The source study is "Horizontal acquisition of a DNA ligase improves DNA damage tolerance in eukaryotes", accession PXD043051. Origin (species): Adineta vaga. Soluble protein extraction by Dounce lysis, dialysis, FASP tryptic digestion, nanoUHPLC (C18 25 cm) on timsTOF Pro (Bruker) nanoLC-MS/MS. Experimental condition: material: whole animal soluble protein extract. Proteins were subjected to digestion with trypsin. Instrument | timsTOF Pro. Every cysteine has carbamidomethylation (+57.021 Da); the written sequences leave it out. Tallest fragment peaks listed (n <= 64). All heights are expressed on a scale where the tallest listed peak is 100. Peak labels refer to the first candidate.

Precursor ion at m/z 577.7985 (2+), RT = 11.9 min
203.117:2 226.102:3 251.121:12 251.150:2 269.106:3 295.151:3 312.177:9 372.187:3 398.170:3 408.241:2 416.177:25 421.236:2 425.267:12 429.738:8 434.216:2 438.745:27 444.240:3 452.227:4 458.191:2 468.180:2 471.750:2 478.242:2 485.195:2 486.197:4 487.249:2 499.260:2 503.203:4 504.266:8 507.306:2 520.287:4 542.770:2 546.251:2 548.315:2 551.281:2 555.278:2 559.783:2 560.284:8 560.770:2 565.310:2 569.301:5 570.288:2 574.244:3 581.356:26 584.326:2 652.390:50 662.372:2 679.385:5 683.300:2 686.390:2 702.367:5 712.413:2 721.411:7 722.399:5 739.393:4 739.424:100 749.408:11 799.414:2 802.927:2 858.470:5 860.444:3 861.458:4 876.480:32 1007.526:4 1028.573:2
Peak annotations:
  312.177 y2
  425.267 y3
  581.356 y5
  652.390 y6
  739.424 y7
  876.480 y8
  438.745 y8^2
  1007.526 y9
  504.266 y9^2
  416.177 b3
  503.203 b4
  574.244 b5
  295.151 y2-NH3
  408.241 y3-NH3
  507.306 y4-NH3
  721.411 y7-H2O
  722.399 y7-NH3
  858.470 y8-H2O
  429.738 y8-H2O^2
  398.170 b3-H2O
  485.195 b4-H2O
  251.121 a2
  546.251 a5
  251.150 internal IH
  269.106 internal MH
Rank 1: FMHSAGVIHR (confidence 99%)
Chemical formula: C51H79N17O12S
Theoretical neutral mass: 1153.5815 Da
Error: +0.8 ppm
Explained intensity: 76%
Bonds covered: 7 of 9